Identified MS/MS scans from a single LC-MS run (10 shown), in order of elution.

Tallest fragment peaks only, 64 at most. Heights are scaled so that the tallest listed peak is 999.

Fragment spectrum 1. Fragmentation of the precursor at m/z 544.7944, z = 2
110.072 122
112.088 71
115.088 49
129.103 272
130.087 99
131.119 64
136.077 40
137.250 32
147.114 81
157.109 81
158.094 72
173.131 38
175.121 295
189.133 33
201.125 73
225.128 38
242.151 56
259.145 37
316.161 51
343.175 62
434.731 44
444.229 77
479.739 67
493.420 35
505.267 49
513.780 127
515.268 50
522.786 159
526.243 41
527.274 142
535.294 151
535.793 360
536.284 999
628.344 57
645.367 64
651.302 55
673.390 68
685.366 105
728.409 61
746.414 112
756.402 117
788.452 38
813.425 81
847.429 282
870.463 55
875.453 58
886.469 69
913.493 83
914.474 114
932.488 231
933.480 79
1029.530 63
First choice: RGETALGAGTR
Conf.: 0.99
Precursor mass error: +0.8 ppm
Backbone bonds with an ion: 9 of 10
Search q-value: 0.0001
Neutral mass: 1087.574 Da
Stretches of unproven order: A5-L6
Identified fragments: 175.121 = y1, 645.367 = y7, 746.414 = y8, 875.453 = y9, 932.488 = y10, 343.175 = b3, 444.229 = b4, 628.344 = b6, 685.366 = b7, 756.402 = b8, 813.425 = b9, 914.474 = b10, 157.109 = y1-H2O, 158.094 = y1-NH3, 259.145 = y2-NH3, 316.161 = y3-NH3, 728.409 = y8-H2O, 535.793 = precursor-H2O²⁺, 536.284 = precursor-NH3²⁺, 242.151 = internal ALG, 112.088 = imm R-NH3

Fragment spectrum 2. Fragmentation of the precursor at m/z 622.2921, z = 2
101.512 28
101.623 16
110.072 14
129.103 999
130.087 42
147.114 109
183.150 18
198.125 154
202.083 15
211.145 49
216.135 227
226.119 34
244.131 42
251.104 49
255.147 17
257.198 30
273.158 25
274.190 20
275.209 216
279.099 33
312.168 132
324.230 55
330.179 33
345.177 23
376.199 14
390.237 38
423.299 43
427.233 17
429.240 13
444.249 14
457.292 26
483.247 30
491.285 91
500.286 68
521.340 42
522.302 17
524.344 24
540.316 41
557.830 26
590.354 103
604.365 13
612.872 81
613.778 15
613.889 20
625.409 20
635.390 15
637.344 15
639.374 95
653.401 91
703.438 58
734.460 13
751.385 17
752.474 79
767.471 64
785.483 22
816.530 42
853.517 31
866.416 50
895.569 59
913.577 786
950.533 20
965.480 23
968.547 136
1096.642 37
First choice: DYVDNHPEVR
Conf.: 0.90
Precursor mass error: +5.4 ppm
Backbone bonds with an ion: 6 of 9
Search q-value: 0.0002
Neutral mass: 1242.570 Da
Stretches of unproven order: D1-Y2, P7-E8, V9-R10
Identified fragments: 274.190 = y2, 500.286 = y4, 637.344 = y5, 751.385 = y6, 376.199 = y6²⁺, 866.416 = y7, 965.480 = y8, 483.247 = y8²⁺, 279.099 = b2, 251.104 = a2, 613.778 = precursor-NH3²⁺, 110.072 = imm H

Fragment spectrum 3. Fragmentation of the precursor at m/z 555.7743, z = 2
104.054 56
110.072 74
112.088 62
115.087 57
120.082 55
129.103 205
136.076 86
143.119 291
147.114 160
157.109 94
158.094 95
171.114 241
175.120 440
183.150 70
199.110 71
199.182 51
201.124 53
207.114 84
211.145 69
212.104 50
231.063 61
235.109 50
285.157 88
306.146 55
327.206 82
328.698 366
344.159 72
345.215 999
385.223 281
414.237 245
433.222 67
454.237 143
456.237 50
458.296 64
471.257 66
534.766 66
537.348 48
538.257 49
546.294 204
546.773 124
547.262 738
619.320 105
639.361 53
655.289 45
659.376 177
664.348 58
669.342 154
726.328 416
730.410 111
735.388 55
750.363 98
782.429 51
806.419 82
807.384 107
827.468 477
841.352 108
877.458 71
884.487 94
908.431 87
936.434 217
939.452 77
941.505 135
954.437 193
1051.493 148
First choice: RLDAYMGER
Conf.: 0.99
Precursor mass error: +4.7 ppm
Backbone bonds with an ion: 8 of 8
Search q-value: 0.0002
Neutral mass: 1109.534 Da
Stretches of unproven order: none
Identified fragments: 175.120 = y1, 655.289 = y5, 726.328 = y6, 841.352 = y7, 954.437 = y8, 385.223 = b3, 619.320 = b5, 750.363 = b6, 807.384 = b7, 936.434 = b8, 157.109 = y1-H2O, 158.094 = y1-NH3, 344.159 = y3-NH3, 908.431 = a8, 546.773 = precursor-H2O²⁺, 547.262 = precursor-NH3²⁺, 104.054 = imm M, 112.088 = imm R-NH3, 136.076 = imm Y

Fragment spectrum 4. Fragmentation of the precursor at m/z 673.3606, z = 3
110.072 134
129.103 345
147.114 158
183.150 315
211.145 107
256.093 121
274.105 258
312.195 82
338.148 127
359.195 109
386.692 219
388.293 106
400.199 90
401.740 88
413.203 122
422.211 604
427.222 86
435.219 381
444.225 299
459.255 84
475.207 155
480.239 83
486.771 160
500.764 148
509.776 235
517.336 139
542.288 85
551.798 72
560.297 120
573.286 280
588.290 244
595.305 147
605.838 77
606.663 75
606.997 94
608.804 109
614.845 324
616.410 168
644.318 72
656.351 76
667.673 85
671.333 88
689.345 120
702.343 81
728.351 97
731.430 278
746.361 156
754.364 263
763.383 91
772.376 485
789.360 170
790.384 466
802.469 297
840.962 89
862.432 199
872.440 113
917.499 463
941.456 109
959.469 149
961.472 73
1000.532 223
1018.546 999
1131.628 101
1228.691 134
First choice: AEHHLTTPITDADVEKLK
Conf.: 0.99
Precursor mass error: +5.9 ppm
Backbone bonds with an ion: 15 of 17
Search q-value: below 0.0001
Neutral mass: 2017.060 Da
Stretches of unproven order: A1-E2, K16-L17
Identified fragments: 147.114 = y1, 388.293 = y3, 517.336 = y4, 616.410 = y5, 731.430 = y6, 802.469 = y7, 401.740 = y7²⁺, 917.499 = y8, 459.255 = y8²⁺, 1018.546 = y9, 509.776 = y9²⁺, 1131.628 = y10, 1228.691 = y11, 614.845 = y11²⁺, 840.962 = y15²⁺, 606.663 = y16³⁺, 338.148 = b3, 475.207 = b4, 588.290 = b5, 689.345 = b6, 790.384 = b7, 444.225 = b8²⁺, 1000.532 = b9, 500.764 = b9²⁺, 608.804 = b11²⁺, 644.318 = b12²⁺, 129.103 = y1-H2O, 605.838 = y11-H2O²⁺, 671.333 = b6-H2O, 772.376 = b7-H2O, 386.692 = b7-H2O²⁺, 435.219 = b8-H2O²⁺, 542.288 = b10-H2O²⁺, 560.297 = a5, 667.673 = precursor-NH3³⁺, 183.150 = internal PI-CO, 211.145 = internal PI, 312.195 = internal TPI, 427.222 = internal PITD, 110.072 = imm H, 606.997 = y16³⁺ 13C

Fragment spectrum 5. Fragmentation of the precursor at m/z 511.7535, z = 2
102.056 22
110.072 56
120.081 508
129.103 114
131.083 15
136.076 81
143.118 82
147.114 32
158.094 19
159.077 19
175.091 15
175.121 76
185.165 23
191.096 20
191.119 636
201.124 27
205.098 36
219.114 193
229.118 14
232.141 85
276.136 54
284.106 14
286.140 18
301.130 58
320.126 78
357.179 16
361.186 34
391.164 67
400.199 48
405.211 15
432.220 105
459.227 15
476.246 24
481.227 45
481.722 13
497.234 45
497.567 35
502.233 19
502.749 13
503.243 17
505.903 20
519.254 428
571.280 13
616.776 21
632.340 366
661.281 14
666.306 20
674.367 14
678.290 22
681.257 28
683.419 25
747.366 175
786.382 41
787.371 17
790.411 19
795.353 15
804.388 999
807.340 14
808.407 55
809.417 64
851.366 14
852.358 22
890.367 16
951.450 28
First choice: AFGDLSAEGR
Conf.: 0.99
Precursor mass error: +9.4 ppm
Backbone bonds with an ion: 9 of 9
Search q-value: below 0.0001
Neutral mass: 1021.492 Da
Stretches of unproven order: none
Identified fragments: 175.121 = y1, 232.141 = y2, 361.186 = y3, 432.220 = y4, 519.254 = y5, 632.340 = y6, 747.366 = y7, 804.388 = y8, 951.450 = y9, 219.114 = b2, 276.136 = b3, 391.164 = b4, 158.094 = y1-NH3, 502.233 = y5-NH3, 786.382 = y8-H2O, 191.119 = a2, 502.749 = precursor-H2O²⁺, 503.243 = precursor-NH3²⁺, 131.083 = internal SA-CO, 159.077 = internal SA, 201.124 = internal LS, 205.098 = internal FG, 229.118 = internal DL, 286.140 = internal GDL, 320.126 = internal FGD, 102.056 = imm E, 120.081 = imm F

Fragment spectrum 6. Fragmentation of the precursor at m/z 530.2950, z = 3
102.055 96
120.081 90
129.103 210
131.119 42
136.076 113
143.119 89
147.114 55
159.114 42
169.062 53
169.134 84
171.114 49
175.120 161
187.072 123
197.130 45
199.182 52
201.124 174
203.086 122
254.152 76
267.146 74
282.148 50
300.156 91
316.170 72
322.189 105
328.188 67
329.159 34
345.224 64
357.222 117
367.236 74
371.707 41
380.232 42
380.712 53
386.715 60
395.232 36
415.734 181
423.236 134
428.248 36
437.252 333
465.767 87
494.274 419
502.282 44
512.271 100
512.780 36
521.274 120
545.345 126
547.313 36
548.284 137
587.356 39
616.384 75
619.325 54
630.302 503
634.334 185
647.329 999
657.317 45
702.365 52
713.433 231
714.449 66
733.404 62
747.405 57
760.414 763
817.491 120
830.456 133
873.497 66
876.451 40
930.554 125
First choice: VKDALGYEPASLIGR
Conf.: 0.90
Precursor mass error: +0.7 ppm
Backbone bonds with an ion: 6 of 14
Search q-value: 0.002
Neutral mass: 1587.863 Da
Stretches of unproven order: V1-Y7, S11-L12, I13-G14
Identified fragments: 175.120 = y1, 345.224 = y3, 545.345 = y5, 616.384 = y6, 713.433 = y7, 357.222 = y7²⁺, 747.405 = b7, 876.451 = b8, 494.274 = y9-H2O²⁺, 102.055 = imm E, 136.076 = imm Y

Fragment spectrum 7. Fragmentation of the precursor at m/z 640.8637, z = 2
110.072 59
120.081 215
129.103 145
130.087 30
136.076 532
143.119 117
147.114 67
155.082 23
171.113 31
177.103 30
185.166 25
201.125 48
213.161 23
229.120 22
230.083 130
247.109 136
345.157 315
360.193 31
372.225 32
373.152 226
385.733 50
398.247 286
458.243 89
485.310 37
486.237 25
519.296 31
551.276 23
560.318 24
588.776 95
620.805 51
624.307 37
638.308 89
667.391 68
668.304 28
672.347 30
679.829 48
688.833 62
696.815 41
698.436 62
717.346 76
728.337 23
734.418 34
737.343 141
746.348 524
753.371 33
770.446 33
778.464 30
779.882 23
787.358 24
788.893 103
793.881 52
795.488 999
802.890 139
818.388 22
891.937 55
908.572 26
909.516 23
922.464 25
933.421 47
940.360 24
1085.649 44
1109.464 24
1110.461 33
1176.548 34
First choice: [Gln->pyro-Glu]-QGGFIPGIRPGAK
Conf.: 0.90
Precursor mass error: +7.1 ppm
Backbone bonds with an ion: 5 of 12
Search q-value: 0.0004
Neutral mass: 1279.713 Da
Stretches of unproven order: Q1-F4, G7-R9, P10-A12
Identified fragments: 147.114 = y1, 372.225 = y4, 698.436 = y7, 795.488 = y8, 398.247 = y8²⁺, 908.572 = y9, 373.152 = b4, 486.237 = b5, 129.103 = y1-H2O, 130.087 = y1-NH3, 201.125 = y2-NH3, 778.464 = y8-NH3, 345.157 = a4, 458.243 = a5, 120.081 = imm F

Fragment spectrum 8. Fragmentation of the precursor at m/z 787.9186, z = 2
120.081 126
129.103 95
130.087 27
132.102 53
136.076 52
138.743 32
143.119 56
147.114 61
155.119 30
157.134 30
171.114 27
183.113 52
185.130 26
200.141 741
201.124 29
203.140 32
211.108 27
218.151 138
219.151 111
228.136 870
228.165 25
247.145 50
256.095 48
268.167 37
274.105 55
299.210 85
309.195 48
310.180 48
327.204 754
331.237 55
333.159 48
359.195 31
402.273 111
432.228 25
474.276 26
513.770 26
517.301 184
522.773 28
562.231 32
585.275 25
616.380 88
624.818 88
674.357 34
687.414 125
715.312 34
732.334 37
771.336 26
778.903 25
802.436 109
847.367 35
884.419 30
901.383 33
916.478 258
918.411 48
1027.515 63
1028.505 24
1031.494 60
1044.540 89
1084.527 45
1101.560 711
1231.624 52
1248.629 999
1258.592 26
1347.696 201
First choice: NLVFGQNDAVDAIAK
Conf.: 0.99
Precursor mass error: +8.0 ppm
Backbone bonds with an ion: 12 of 14
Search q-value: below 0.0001
Neutral mass: 1573.823 Da
Stretches of unproven order: N1-L2, A9-V10
Identified fragments: 147.114 = y1, 218.151 = y2, 331.237 = y3, 402.273 = y4, 517.301 = y5, 687.414 = y7, 802.436 = y8, 916.478 = y9, 1044.540 = y10, 522.773 = y10²⁺, 1101.560 = y11, 1248.629 = y12, 624.818 = y12²⁺, 1347.696 = y13, 674.357 = y13²⁺, 228.136 = b2, 327.204 = b3, 474.276 = b4, 129.103 = y1-H2O, 130.087 = y1-NH3, 201.124 = y2-NH3, 1027.515 = y10-NH3, 513.770 = y10-H2O²⁺, 1084.527 = y11-NH3, 211.108 = b2-NH3, 309.195 = b3-H2O, 310.180 = b3-NH3, 200.141 = a2, 299.210 = a3, 143.119 = internal AV-CO, 157.134 = internal AI-CO, 171.114 = internal AV, 185.130 = internal AI, 219.151 = internal VF-CO, 247.145 = internal VF, 333.159 = internal FGQ, 432.228 = internal VFGQ, 120.081 = imm F

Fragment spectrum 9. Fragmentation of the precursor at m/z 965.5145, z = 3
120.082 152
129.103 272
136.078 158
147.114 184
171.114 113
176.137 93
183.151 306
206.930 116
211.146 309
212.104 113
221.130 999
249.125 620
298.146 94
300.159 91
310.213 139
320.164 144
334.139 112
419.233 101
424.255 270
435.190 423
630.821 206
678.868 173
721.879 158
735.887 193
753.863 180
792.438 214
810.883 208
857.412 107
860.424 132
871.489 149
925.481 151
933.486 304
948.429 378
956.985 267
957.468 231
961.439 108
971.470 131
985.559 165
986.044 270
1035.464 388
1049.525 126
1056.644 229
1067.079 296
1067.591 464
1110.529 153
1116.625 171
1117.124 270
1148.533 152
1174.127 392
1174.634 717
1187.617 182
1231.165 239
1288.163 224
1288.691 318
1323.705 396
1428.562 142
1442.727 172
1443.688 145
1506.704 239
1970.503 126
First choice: TFADIDVYDINLNTKDPEKIIETVK
Conf.: 0.90
Precursor mass error: +8.8 ppm
Backbone bonds with an ion: 10 of 24
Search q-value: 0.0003
Neutral mass: 2893.522 Da
Stretches of unproven order: T1-F2, D9-I10, N11-D16, P17-V24
Identified fragments: 147.114 = y1, 1056.644 = y9, 871.489 = y15²⁺, 985.559 = y17²⁺, 1067.079 = y18²⁺, 1116.625 = y19²⁺, 1174.127 = y20²⁺, 1288.163 = y22²⁺, 1323.705 = y23²⁺, 249.125 = b2, 320.164 = b3, 435.190 = b4, 129.103 = y1-H2O, 221.130 = a2, 300.159 = internal ADI, 334.139 = internal FAD, 120.082 = imm F, 136.078 = imm Y, 1117.124 = y19²⁺ 13C, 1174.634 = y20²⁺ 13C

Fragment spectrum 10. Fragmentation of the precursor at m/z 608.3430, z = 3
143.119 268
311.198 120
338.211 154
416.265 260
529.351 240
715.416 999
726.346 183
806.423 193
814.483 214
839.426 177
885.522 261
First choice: ATGNPGDILVAVGELGLAR
Conf.: 0.90
Precursor mass error: +6.7 ppm
Backbone bonds with an ion: 7 of 18
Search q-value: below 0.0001
Neutral mass: 1822.007 Da
Stretches of unproven order: A1-I8, G13-E14, G16-R19
Identified fragments: 416.265 = y4, 529.351 = y5, 715.416 = y7, 814.483 = y8, 885.522 = y9, 726.346 = b8, 839.426 = b9

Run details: The sample: material: cells; genotype: wild type; treatment: electron donor: methanol; dose: 20 mM; medium: sulfate basal medium with cobalt and vitamin B12; time: mid-exponential phase. The proteins underwent trypsin digestion. MS instrument: Orbitrap Exploris 480 | fragmentation: HCD.